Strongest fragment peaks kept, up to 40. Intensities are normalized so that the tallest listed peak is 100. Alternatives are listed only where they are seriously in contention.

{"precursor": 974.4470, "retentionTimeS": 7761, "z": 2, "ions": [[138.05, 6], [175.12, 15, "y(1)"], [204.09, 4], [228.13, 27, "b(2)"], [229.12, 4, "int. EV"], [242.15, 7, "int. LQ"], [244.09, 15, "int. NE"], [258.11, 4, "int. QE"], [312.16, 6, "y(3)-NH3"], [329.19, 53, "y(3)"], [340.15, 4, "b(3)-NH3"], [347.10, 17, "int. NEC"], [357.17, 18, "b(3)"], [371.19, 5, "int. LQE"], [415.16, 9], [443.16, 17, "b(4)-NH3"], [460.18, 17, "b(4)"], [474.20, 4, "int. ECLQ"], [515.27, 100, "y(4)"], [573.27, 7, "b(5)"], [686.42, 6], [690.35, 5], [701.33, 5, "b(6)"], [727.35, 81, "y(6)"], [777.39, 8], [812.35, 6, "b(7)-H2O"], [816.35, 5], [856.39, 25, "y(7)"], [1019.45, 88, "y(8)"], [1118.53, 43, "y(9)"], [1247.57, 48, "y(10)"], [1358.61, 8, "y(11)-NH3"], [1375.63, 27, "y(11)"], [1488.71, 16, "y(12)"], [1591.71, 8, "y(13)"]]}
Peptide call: LNECLQEVYEPDWPGR (prob. 0.99)
Molecular formula: C86H126N22O28S
Calculated mass: 1946.8833 Da
Mass error: -2.0 ppm
Share of listed intensity explained: 94%
Bond coverage: 12 of 15
Order taken from the database: L1-N2, P11-D12, P14-G15

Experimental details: Species listed for the study: Macaca mulatta and Rattus norvegicus. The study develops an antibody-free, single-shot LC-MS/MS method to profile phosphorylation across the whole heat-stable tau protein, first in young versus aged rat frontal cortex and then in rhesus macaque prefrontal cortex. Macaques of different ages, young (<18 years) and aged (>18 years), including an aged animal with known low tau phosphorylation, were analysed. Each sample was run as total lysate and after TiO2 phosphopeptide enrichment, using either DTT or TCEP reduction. Recorded for this sample: material: dorsolateral prefrontal cortex; time: 25.3 years of age; age group: aged; extract: heat-stable fraction, total lysate (unenriched). The protease here was trypsin. The instrument was Q Exactive.